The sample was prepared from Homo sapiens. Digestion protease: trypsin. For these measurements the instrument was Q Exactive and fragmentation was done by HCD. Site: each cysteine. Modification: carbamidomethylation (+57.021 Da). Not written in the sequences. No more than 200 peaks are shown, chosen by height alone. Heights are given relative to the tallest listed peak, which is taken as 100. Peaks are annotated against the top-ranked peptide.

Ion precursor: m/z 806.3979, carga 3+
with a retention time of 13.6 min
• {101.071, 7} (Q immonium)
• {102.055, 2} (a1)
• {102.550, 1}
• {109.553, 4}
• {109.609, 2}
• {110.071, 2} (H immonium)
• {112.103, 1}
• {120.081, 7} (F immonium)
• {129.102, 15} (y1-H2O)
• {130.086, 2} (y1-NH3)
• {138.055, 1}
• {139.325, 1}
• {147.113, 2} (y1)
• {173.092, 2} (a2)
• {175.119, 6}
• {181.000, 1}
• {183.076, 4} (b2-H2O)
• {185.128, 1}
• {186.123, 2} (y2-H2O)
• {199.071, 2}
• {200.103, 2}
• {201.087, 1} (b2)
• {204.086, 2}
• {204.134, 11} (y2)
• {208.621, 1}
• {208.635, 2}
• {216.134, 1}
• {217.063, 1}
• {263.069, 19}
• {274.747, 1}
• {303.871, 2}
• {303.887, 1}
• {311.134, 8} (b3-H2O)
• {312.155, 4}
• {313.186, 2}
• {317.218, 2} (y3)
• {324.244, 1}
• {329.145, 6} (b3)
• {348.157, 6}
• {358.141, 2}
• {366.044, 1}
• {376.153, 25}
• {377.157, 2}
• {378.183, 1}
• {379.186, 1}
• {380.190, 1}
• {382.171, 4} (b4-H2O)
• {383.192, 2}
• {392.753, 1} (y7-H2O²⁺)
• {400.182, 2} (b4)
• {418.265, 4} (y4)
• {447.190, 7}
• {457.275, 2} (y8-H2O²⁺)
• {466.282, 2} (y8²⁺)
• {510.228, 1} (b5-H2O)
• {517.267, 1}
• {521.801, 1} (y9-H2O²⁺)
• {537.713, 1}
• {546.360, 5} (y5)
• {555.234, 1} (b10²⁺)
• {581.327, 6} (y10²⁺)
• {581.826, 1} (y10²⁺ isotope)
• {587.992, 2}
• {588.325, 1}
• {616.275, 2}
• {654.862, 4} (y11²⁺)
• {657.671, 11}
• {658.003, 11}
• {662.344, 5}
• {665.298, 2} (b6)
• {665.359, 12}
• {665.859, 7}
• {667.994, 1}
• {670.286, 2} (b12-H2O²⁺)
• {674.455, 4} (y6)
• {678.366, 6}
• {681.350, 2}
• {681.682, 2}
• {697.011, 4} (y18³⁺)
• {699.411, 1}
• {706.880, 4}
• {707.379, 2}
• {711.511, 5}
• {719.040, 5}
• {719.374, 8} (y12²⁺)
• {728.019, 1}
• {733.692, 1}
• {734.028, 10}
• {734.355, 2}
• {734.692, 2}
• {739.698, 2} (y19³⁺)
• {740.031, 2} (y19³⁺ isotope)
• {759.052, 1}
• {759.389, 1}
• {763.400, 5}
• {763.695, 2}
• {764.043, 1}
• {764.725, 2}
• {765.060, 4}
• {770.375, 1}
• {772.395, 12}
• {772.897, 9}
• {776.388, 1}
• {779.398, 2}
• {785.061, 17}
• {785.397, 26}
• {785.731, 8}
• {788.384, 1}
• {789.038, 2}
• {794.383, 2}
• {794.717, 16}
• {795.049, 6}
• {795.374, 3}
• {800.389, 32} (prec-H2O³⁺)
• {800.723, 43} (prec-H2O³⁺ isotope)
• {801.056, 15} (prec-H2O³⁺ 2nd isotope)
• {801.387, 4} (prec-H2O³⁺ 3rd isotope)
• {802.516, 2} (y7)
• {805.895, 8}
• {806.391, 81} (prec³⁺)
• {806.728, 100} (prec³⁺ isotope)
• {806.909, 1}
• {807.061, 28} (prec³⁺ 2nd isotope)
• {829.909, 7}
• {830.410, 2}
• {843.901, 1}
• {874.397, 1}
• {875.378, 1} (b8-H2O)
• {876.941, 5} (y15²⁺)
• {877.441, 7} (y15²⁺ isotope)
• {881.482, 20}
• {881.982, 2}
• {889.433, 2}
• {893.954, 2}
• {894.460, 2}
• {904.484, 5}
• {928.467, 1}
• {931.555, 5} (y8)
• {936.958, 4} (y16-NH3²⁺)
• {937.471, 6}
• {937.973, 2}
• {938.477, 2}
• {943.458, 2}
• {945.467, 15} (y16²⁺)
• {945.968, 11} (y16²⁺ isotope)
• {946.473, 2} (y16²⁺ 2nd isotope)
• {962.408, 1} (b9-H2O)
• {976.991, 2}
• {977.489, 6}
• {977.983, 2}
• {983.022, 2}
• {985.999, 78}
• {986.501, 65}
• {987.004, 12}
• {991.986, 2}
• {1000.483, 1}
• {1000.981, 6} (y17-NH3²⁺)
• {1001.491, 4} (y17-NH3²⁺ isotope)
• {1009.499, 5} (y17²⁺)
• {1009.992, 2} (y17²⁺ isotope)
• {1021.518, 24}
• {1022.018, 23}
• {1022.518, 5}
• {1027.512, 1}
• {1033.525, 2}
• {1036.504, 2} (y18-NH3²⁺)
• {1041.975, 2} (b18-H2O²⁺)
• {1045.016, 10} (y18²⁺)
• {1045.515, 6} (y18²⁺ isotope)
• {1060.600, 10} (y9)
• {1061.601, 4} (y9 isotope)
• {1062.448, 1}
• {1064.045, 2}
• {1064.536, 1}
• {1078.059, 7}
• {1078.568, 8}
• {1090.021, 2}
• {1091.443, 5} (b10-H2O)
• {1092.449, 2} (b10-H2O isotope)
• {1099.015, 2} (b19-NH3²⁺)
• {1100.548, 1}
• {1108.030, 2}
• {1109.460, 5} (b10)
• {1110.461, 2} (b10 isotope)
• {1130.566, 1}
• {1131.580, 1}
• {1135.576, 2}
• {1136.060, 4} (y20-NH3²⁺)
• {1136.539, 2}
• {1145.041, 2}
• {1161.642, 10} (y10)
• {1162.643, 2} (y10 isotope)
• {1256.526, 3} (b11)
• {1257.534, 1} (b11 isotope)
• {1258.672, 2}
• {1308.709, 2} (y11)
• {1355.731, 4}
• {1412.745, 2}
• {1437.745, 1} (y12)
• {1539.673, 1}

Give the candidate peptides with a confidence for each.
  EAQAQHNNSEFTEEQKKTIGK, 99%